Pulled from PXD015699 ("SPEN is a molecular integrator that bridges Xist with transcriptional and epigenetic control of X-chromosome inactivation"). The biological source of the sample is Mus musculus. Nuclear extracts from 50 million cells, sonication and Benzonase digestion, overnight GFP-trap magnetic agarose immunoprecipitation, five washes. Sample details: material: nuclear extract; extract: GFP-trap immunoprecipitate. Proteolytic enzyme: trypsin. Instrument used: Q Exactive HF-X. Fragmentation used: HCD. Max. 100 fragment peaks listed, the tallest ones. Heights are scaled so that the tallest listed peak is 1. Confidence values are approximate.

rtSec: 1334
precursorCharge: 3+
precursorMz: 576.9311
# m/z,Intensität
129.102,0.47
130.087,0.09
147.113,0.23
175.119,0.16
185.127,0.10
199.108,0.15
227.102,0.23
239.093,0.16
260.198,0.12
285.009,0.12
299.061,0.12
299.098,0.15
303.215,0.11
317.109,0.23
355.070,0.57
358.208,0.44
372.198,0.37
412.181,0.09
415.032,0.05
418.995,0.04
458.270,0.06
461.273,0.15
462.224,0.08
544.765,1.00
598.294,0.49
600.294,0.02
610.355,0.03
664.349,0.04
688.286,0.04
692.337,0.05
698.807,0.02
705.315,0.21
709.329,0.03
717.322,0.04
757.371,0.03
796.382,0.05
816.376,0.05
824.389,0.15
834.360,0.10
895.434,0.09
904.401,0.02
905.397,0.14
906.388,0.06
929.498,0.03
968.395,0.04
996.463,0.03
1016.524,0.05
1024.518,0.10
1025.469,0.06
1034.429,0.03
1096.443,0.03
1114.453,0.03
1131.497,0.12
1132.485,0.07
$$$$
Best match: RSQPEPEAENEDRTA - 99%
Theoretical neutral mass: 1727.7711 Da | Error: +0.2 ppm | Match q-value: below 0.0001 | Taxon: Mus musculus | Measured neutral mass: 1727.771 Da
Explained peaks: b(3) 372.198; y(4) 462.224; b(5) 598.294; y(6)-NH3 688.286; y(6) 705.315; b(7) 824.389; y(7) 834.360; b(8) 895.434; y(8) 905.397; y(9) 1034.429; y(10)-NH3 1114.453; y(10) 1131.497